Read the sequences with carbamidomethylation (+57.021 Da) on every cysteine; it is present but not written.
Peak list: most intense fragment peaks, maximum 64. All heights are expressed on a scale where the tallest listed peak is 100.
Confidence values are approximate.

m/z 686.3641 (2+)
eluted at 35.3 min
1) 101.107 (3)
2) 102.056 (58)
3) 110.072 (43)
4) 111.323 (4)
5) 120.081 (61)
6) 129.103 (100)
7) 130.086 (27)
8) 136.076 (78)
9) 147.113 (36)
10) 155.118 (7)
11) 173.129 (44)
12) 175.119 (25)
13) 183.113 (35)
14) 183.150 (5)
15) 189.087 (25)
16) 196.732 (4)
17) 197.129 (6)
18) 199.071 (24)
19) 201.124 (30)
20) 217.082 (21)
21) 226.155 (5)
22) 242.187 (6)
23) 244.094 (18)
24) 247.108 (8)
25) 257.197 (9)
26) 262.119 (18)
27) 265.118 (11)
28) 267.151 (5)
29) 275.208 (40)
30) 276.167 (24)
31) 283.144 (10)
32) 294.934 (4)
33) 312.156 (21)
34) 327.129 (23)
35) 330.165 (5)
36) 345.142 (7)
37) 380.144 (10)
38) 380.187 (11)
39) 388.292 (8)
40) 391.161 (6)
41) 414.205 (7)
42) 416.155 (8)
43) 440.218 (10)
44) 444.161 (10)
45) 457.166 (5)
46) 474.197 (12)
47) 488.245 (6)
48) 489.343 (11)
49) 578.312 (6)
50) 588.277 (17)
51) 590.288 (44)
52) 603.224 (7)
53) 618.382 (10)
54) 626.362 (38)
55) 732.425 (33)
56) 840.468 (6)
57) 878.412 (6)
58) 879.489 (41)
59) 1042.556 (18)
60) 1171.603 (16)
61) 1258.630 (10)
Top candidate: LSEYFNETIKK, secure
Monoisotopic mass: 1370.7082 Da; Cleavages seen: 10 of 10; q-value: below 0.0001; Protein: Methyl-accepting chemotaxis protein (HMPREF9195_00082, A0AA87NUZ2); Position in protein: 350-360; Precursor neutral mass: 1370.714 Da; Order not shown by the fragments: none
Fragment ions:
y1-H2O+: 129.10
immonium Y: 136.08
immonium F: 120.08
immonium E: 102.06
a2+: 173.13
y7+: 879.49
y2+: 275.21
y1+: 147.11
b2-H2O+: 183.11
y6+: 732.43
b2+: 201.12
y1-NH3+: 130.09
internal-SE-CO: 189.09
internal-SE-H2O: 199.07
internal-NET-H2O: 327.13
b3-H2O+: 312.16
internal-SE: 217.08
internal-NE: 244.09
y8+: 1042.56
internal-FN: 262.12
y9+: 1171.60
y4+: 489.34
y10+: 1258.63
y5+: 618.38
internal-SEY: 380.14
y2-H2O+: 257.20
y3+: 388.29
internal-NET: 345.14
internal-IK: 242.19
internal-FNE: 391.16
b3+: 330.17
immonium K: 101.11

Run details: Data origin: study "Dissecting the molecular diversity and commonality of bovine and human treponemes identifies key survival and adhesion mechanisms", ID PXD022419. The sample: material: cell pellet. Digestion of the proteins employed trypsin. Spectrometer: Q Exactive.